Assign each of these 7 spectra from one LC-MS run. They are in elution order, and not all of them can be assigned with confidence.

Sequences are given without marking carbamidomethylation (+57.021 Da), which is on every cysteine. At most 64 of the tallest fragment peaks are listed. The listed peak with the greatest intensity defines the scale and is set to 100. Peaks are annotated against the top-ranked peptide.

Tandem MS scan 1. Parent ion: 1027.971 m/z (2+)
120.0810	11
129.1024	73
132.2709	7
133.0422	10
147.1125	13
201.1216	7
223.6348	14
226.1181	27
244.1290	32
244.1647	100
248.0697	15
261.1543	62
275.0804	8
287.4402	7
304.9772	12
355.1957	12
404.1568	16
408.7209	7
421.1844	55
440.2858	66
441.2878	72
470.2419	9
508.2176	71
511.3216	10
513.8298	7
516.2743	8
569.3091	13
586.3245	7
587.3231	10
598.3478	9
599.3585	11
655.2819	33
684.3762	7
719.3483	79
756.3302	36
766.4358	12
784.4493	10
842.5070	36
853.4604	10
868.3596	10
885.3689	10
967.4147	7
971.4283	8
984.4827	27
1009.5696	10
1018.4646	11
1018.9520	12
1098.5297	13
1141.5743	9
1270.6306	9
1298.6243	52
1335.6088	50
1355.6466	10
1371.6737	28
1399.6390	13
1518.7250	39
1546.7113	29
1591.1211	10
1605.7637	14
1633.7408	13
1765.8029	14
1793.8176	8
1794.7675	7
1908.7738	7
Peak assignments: {"y1": 147.1125, "y2": 261.1543, "y3": 421.1844, "y4": 508.2176, "y5": 655.2819, "y6": 756.3302, "y7": 885.3689, "y12": 1335.6088, "b2": 201.1216, "b7": 719.3483, "b10": 984.4827, "b11": 1098.5297, "b13": 1298.6243, "b14": 1399.6390, "b15": 1546.7113, "b16": 1633.7408, "b17": 1793.8176, "y1-18": 129.1024, "y2-17": 244.1290, "y3-17": 404.1568, "y7-17": 868.3596, "a15": 1518.7250, "a16": 1605.7637, "prec-18^2": 1018.4646, "prec-17^2": 1018.9520, "internal-SC": 248.0697, "internal-CN": 275.0804, "imm F": 120.0810, "imm C(cam)": 133.0422}
Peptide call: LSSGMSRPPANAETFSCNK picked at isotope +1
Chance of being right: 99%
Explained intensity: 58%
Backbone bonds with an ion: 11 of 18
Protein match: Structural maintenance of chromosomes flexible hinge domain-containing protein 1 (Smchd1, Q6P5D8)
Taxon: Mus musculus
Observed mass: 2053.927 Da (M+1 peak)

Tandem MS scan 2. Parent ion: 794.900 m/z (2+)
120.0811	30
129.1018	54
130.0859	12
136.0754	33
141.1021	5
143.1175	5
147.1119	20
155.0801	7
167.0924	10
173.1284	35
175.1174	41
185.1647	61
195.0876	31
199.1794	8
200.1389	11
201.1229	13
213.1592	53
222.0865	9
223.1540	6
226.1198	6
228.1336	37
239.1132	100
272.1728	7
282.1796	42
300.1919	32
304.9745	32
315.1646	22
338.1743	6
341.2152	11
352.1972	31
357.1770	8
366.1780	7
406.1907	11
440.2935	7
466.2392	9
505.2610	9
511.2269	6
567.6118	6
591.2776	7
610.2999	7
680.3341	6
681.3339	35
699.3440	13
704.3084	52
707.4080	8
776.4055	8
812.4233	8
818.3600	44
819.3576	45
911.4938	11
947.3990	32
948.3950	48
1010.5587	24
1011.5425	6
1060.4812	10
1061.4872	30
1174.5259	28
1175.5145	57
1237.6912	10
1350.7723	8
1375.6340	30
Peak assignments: {"y1": 175.1174, "y6": 704.3084, "y7": 818.3600, "y8": 947.3990, "y9": 1060.4812, "y10": 1174.5259, "b2": 213.1592, "b3": 300.1919, "b3-18": 282.1796, "a2": 185.1647, "internal-SIN": 315.1646, "internal-INL": 341.2152, "internal-NLE": 357.1770, "y7 M+1": 819.3576, "y8 M+1": 948.3950, "y9 M+1": 1061.4872}
Peptide call: LVSINLENPSCNAR picked at isotope +2
Chance of being right: 95%
Explained intensity: 41%
Backbone bonds with an ion: 8 of 13
Protein match: Proto-oncogene c-Rel (Rel, P15307)
Taxon: Mus musculus
Observed mass: 1587.785 Da (M+2 peak)

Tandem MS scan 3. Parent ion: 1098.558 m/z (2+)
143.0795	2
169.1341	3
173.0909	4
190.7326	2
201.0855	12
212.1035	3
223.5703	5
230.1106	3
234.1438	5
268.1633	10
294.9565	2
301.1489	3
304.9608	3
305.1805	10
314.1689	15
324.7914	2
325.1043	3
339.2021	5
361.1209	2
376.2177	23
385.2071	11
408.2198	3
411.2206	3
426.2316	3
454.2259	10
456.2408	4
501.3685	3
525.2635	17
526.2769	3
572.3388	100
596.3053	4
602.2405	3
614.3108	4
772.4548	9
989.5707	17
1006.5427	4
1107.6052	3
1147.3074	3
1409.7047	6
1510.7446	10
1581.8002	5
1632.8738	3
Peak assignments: {"y2": 234.1438, "y3": 305.1805, "y4": 376.2177, "y6": 572.3388, "y8": 772.4548, "y10": 1006.5427, "y11": 1107.6052, "y14": 1409.7047, "y15": 1510.7446, "y16": 1581.8002, "b2": 201.0855, "b3": 314.1689, "b4": 385.2071, "b5": 456.2408, "b7": 614.3108, "b6-18": 525.2635, "b7-18": 596.3053, "a2": 173.0909, "internal-AA": 143.0795, "internal-AAS-18": 212.1035, "internal-AAS": 230.1106, "internal-PVA": 268.1633, "internal-AASA": 301.1489, "internal-PVAA": 339.2021, "internal-PVAAS": 426.2316}
Peptide call: AELAASAATSNTTSFSIPVAASK picked at isotope +1
Chance of being right: 99%
Explained intensity: 79%
Backbone bonds with an ion: 14 of 22
Protein match: Gamma-tubulin complex component 2 (Tubgcp2, Q921G8)
Taxon: Mus musculus
Observed mass: 2195.101 Da (M+1 peak)

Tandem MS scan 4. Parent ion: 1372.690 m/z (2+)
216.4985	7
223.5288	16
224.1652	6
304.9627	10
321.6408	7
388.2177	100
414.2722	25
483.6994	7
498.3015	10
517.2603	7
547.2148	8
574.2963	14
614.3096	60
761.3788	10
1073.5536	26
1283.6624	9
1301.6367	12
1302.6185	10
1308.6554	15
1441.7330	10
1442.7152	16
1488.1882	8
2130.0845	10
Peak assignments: {"y4": 388.2177, "y5": 517.2603, "y6": 614.3096, "y7": 761.3788, "y13": 1441.7330, "b6": 574.2963, "b15": 1301.6367}
Peptide call: KAVGSMPTAGSAGSVPENLNLFPEPGSK picked at isotope +2
Chance of being right: 60%
Observed mass: 2743.365 Da (M+2 peak)

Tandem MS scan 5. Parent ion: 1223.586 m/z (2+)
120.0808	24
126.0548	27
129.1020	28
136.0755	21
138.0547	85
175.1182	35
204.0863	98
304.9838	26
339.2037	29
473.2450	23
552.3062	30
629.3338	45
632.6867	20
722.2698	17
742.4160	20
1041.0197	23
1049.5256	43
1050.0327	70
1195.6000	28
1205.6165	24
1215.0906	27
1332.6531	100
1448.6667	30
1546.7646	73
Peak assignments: {"y1": 175.1182, "y4": 473.2450, "y6": 629.3338, "y7": 742.4160, "y11": 1195.6000, "y12": 1332.6531, "y19^2": 1049.5256, "y19-17^2": 1041.0197, "internal-PLQ": 339.2037, "y19^2 M+1": 1050.0327}
Peptide call: MSEPLQNVVDHMANHLGVSPNR picked at isotope +1
Chance of being right: 90%
Explained intensity: 44%
Backbone bonds with an ion: 7 of 21
Protein match: NFATC2-interacting protein (Nfatc2ip, O09130)
Taxon: Mus musculus
Observed mass: 2445.157 Da (M+1 peak)

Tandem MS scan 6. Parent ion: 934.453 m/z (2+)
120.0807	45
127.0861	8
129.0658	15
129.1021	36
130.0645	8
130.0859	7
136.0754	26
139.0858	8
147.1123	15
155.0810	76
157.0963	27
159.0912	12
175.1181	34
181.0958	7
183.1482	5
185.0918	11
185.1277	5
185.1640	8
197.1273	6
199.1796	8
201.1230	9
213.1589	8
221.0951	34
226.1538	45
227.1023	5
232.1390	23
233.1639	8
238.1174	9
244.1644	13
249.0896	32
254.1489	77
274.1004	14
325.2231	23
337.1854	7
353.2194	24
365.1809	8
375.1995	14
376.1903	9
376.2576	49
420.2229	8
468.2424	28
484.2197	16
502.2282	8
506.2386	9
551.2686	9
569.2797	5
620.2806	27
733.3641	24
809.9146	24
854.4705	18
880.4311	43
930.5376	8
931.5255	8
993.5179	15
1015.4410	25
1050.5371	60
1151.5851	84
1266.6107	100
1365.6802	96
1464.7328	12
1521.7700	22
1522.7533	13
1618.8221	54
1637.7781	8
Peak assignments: {"y1": 175.1181, "y3": 375.1995, "y4": 506.2386, "y5": 620.2806, "y6": 733.3641, "y7": 880.4311, "y8": 993.5179, "y9": 1050.5371, "y10": 1151.5851, "y11": 1266.6107, "y12": 1365.6802, "y14": 1521.7700, "y15": 1618.8221, "y15^2": 809.9146, "b2": 249.0896, "b5": 502.2282, "b2-64": 185.0918, "b5-18": 484.2197, "a2": 221.0951, "internal-PG-28": 127.0861, "internal-GV-28": 129.1021, "internal-PG": 155.0810, "internal-GV": 157.0963, "internal-PGV": 254.1489, "internal-DTG": 274.1004, "internal-PGVV": 353.2194, "internal-PGVVD": 468.2424, "imm F": 120.0807}
Peptide call: M(ox)TPGVVDTGLFINMAER picked at isotope +1
Chance of being right: 99%
Explained intensity: 69%
Backbone bonds with an ion: 13 of 16
Protein match: Ribose-5-phosphate isomerase (Rpia, P47968)
Taxon: Mus musculus
Observed mass: 1866.891 Da (M+1 peak)

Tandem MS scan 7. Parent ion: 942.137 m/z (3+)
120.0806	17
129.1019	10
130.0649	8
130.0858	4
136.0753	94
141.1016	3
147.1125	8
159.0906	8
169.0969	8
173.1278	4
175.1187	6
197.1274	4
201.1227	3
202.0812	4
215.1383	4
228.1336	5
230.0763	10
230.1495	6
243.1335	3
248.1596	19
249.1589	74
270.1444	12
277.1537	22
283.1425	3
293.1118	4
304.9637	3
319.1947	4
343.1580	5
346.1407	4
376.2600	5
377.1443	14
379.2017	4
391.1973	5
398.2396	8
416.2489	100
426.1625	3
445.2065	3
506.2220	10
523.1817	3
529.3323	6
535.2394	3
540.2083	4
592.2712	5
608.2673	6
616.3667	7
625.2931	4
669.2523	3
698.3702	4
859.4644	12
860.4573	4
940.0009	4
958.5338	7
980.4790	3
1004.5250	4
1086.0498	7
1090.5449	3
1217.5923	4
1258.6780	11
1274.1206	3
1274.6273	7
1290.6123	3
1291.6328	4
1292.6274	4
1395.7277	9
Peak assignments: {"y1": 147.1125, "y2": 248.1596, "y3": 319.1947, "y4": 416.2489, "y5": 529.3323, "y6": 616.3667, "y8": 859.4644, "y9": 958.5338, "y13": 1258.6780, "y14": 1395.7277, "y14^2": 698.3702, "y18^2": 940.0009, "y19^2": 1004.5250, "y20^2": 1086.0498, "y23^2": 1274.1206, "b2": 277.1537, "b3": 391.1973, "b4": 506.2220, "y1-18": 129.1019, "y1-17": 130.0858, "y2-18": 230.1495, "y4-18": 398.2396, "a2": 249.1589, "internal-PA-28": 141.1016, "internal-PA": 169.0969, "internal-SI-28": 173.1278, "internal-SI": 201.1227, "internal-GSG": 202.0812, "internal-EL-28": 215.1383, "internal-LN": 228.1336, "internal-ND": 230.0763, "internal-EL": 243.1335, "internal-PAT": 270.1444, "internal-YE": 293.1118, "internal-LND": 343.1580, "internal-NDF": 377.1443, "internal-DFY": 426.1625, "internal-YELE": 535.2394, "internal-NDFY": 540.2083, "imm F": 120.0806, "imm Y": 136.0753, "imm W": 159.0906, "y23^2 M+1": 1274.6273}
Peptide call: YLNDFYELELQHGSGVVGWSIPATK picked at isotope +1
Chance of being right: 99%
Explained intensity: 87%
Backbone bonds with an ion: 16 of 24
Protein match: Host cell factor 2 (Hcfc2, Q9D968)
Taxon: Mus musculus
Observed mass: 2823.389 Da (M+1 peak)

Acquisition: Sample organism: Mus musculus. Experimental condition: material: male germ cells; fraction: fraction 4. Enzyme used for proteolysis: trypsin. Acquisition details: instrument Q Exactive HF, fragmentation HCD.